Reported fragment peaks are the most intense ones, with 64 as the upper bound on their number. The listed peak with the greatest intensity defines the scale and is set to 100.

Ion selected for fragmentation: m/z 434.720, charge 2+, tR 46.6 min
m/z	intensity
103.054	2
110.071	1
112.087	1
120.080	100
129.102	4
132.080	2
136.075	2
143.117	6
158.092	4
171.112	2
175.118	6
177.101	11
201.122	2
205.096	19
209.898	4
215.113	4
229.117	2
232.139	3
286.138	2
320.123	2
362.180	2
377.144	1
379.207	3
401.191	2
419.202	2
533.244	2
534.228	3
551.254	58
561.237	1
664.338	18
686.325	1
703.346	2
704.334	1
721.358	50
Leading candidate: FGIN[+0.9840]GFGR
Assignment confidence: 98%
Modifications: deamidation on N4
Protein match: Glyceraldehyde-3-phosphate dehydrogenase (LOC116300146, A0A6P8I9T7)
Position in protein: 5-12
Precursor neutral mass: 867.425 Da
Peak identities: 112.087 = R-NH3 immonium; 120.080 = F immonium; 143.117 = internal-GI-CO; 158.092 = y1-NH3; 171.112 = internal-GI; 175.118 = y1; 177.101 = a2; 201.122 = internal-IN[+0.9840]-CO; 205.096 = b2; 215.113 = y2-NH3; 229.117 = internal-IN[+0.9840]; 232.139 = y2; 286.138 = internal-GIN[+0.9840]; 320.123 = internal-N[+0.9840]GF; 362.180 = y3-NH3; 377.144 = internal-N[+0.9840]GFG; 379.207 = y3; 419.202 = y4-NH3; 534.228 = y5-NH3; 551.254 = y5; 664.338 = y6; 704.334 = y7-NH3; 721.358 = y7

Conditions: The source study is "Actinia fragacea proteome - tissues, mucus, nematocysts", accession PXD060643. Sample origin: Actinia fragacea. The sample: extract: SDT buffer protein extract, trypsin digest. For digestion, trypsin was used. The spectra were recorded on Q Exactive HF.